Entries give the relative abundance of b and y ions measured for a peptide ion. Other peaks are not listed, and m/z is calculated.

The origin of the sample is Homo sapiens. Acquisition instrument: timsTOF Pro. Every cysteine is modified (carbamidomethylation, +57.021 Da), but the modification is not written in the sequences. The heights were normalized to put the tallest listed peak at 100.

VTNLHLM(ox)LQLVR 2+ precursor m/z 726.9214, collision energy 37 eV
274.19  21.68 (y2);
315.17  78.32 (b3);
387.27  36.35 (y3);
428.25  68.55 (b4);
515.33  55.22 (y4);
565.31  90.19 (b5);
628.41  60.16 (y5);
678.39  51.03 (b6);
775.45  100.00 (y6);
825.43  39.16 (b7);
888.53  52.44 (y7);
1025.59  67.82 (y8);
1066.57  6.99 (b9);
1179.66  15.38 (b10)

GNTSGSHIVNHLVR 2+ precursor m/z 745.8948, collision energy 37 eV
274.19  56.35 (y2);
387.27  64.06 (y3);
417.17  28.17 (b5);
504.20  14.78 (b6);
524.33  51.42 (y4);
638.37  53.52 (y5);
641.26  44.36 (b7);
737.44  84.52 (y6);
754.35  27.47 (b8);
850.53  100.00 (y7);
853.42  47.88 (b9);
967.46  26.05 (b10);
987.58  35.91 (y8);
1074.62  44.36 (y9);
1104.52  20.42 (b11);
1131.64  33.11 (y10);
1217.60  7.04 (b12);
1218.67  18.31 (y11);
1316.67  33.11 (b13)

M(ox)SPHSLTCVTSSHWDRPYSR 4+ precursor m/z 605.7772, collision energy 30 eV
235.07  17.72 (b2);
339.69  56.98 (y5²⁺);
425.21  30.37 (y3);
465.69  41.77 (b8²⁺);
490.24  48.73 (y7²⁺);
515.23  44.31 (b9²⁺);
522.27  48.73 (y4);
556.22  84.81 (b5);
558.77  39.23 (y8²⁺);
565.75  44.31 (b10²⁺);
602.29  77.83 (y9²⁺);
645.80  94.29 (y10²⁺);
669.30  51.27 (b6);
678.37  43.04 (y5);
696.33  100.00 (y11²⁺);
745.86  54.44 (y12²⁺);
770.35  55.71 (b7);
793.40  27.22 (y6);
825.88  70.26 (y13²⁺);
876.40  29.13 (y14²⁺);
930.38  31.01 (b8);
932.94  30.37 (y15²⁺);
976.46  23.41 (y16²⁺);
1029.45  18.36 (b9)

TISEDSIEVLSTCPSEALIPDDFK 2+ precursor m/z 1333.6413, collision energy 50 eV
524.24  29.30 (y4);
546.24  18.57 (b5);
621.29  100.00 (y5);
734.37  19.29 (y6);
746.36  20.00 (b7);
847.46  19.29 (y7);
918.49  46.44 (y8);
974.47  47.14 (b9);
1087.55  20.72 (b10);
1231.62  52.88 (y11);
1275.63  7.14 (b12);
1579.73  30.00 (y14)

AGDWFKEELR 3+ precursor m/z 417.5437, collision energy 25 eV
288.20  43.92 (y2);
411.23  15.54 (y6²⁺);
417.25  44.60 (y3);
504.27  43.92 (y7²⁺);
546.29  47.29 (y4);
561.78  56.74 (y8²⁺);
674.38  100.00 (y5);
821.45  25.68 (y6);
1007.53  7.43 (y7)

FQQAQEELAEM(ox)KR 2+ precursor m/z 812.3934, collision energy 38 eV
276.13  67.53 (b2);
303.21  46.14 (y2);
404.19  64.11 (b3);
450.25  70.95 (y3);
475.23  100.00 (b4);
579.29  42.72 (y4);
603.29  42.72 (b5);
650.33  97.41 (y5);
732.33  17.94 (b6);
763.41  37.60 (y6);
861.37  59.81 (b7);
892.46  45.29 (y7);
974.46  18.80 (b8);
1021.50  36.74 (y8);
1045.49  39.31 (b9);
1149.56  10.25 (y9);
1220.59  41.87 (y10);
1348.65  49.56 (y11)

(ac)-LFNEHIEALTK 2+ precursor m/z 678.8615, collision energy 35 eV
248.16  38.04 (y2);
303.17  79.35 (b2);
361.24  54.35 (y3);
417.21  67.38 (b3);
432.28  77.20 (y4);
546.26  26.10 (b4);
561.32  83.69 (y5);
674.41  96.73 (y6);
683.31  47.83 (b5);
796.40  59.77 (b6);
811.47  88.04 (y7);
925.44  100.00 (b7);
940.51  23.91 (y8);
996.48  45.65 (b8);
1054.55  39.14 (y9);
1109.56  27.17 (b9);
1201.62  33.69 (y10)

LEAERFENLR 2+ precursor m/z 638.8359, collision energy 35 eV
243.13  91.89 (b2);
288.20  77.05 (y2);
314.17  52.69 (b3);
402.25  94.58 (y3);
443.21  72.95 (b4);
531.29  100.00 (y4);
599.31  86.47 (b5);
678.36  62.16 (y5);
875.43  17.57 (b7);
989.47  98.63 (b8);
1034.54  47.29 (y8);
1102.55  58.11 (b9)